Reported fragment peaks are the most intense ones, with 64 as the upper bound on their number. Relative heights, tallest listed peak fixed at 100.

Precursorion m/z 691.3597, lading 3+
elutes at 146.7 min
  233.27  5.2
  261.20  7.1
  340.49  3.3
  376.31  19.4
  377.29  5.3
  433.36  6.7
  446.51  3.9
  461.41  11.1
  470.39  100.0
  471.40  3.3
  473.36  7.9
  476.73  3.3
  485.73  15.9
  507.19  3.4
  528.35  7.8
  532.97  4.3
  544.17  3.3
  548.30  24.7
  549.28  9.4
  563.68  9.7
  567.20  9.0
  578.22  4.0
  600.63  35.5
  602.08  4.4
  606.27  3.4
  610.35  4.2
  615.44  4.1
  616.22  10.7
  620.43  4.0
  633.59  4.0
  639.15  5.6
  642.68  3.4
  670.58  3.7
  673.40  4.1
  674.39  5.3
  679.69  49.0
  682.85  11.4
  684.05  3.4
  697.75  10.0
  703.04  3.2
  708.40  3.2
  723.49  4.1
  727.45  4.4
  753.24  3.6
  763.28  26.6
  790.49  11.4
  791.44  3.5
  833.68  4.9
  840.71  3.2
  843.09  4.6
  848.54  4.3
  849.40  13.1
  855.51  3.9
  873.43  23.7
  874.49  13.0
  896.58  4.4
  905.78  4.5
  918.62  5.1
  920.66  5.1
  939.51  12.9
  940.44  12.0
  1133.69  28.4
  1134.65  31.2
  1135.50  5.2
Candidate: (+229.16)-YFVSFPYPYMN(+0.98)GK(+229.16), 0.98
Calculated mass: 2071.0531 Da | Error: +2.0 ppm | Backbone bonds with an ion: 8 of 12 | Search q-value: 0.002 | From protein: leucine--tRNA ligase (PAPYR_1880, A0ABQ8URH5) | Position in protein: 53-65 | Measured neutral mass: 2071.057 Da
Labelled peaks: 376.31 = y(1), 433.36 = y(2), 548.30 = y(3), 679.69 = y(4), 939.51 = y(6), 470.39 = y(6)++, 600.63 = y(8)++, 873.43 = b(5), 485.73 = b(6)++, 1133.69 = b(7), 567.20 = b(7)++, 616.22 = b(8)++, 697.75 = b(9)++, 763.28 = b(10)++, 855.51 = b(5)-H2O, 377.29 = y(1) M+1, 549.28 = y(3) M+1, 874.49 = b(5) M+1

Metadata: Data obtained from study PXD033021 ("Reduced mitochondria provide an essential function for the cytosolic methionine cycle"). The sample comes from Paratrimastix pyriformis. Sample details: material: cells; tmt channels: differential centrifugation subcellular fractions (LOPIT). The proteins underwent trypsin digestion. Instrument: Orbitrap Fusion (fragmentation by CID). Expect fragment mass errors of up to 0.5 m/z.